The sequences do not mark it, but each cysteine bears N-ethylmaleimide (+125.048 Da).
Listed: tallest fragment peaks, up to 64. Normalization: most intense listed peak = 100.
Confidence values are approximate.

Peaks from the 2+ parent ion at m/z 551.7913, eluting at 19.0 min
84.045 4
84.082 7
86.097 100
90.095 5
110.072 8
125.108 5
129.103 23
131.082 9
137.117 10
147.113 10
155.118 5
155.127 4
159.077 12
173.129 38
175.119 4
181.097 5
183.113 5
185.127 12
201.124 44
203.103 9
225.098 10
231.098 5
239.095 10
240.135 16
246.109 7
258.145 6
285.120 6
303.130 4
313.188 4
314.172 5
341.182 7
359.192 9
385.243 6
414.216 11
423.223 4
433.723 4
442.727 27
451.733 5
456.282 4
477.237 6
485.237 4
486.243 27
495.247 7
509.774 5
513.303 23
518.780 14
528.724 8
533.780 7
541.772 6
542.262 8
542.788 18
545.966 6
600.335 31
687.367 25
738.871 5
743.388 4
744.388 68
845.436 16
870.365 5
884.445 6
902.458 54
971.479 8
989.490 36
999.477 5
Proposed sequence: LSGTGSSGATVR(+10.01) (prob. 0.99)
Molecular formula: C37[13C]6H77N11[15N]4O18 | Calculated mass: 1101.5654 Da | Error: +2.4 ppm | Bonds covered: 10 of 11 | Species: Drosophila melanogaster
Peak identities:
  86.097 immonium L/I
  131.082 internal-GT-CO
  159.077 internal-GT
  173.129 a2+
  183.113 b2-H2O+
  185.127 y1+
  201.124 b2+
  240.135 b3-H2O+
  246.109 internal-SGT
  258.145 b3+
  303.130 internal-SGTG
  341.182 b4-H2O+
  359.192 b4+
  385.243 y3+
  414.216 y9-H2O++
  423.223 y9++
  442.727 y10-H2O++
  451.733 y10++
  456.282 y4+
  485.237 b6-H2O+
  486.243 y11-H2O++
  495.247 y11++
  513.303 y5+
  542.788 precursor-H2O++
  600.335 y6+
  687.367 y7+
  744.388 y8+
  845.436 y9+
  884.445 y10-H2O+
  902.458 y10+
  971.479 y11-H2O+
  989.490 y11+

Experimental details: Organism(s): Drosophila melanogaster. Sample details: strain: S2R+; material: cells; silac mix: Hakai knockdown (heavy) vs lacZ control knockdown (light), forward. The proteins were cleaved with trypsin. The instrument in this experiment was Q Exactive Plus; ions were fragmented by HCD.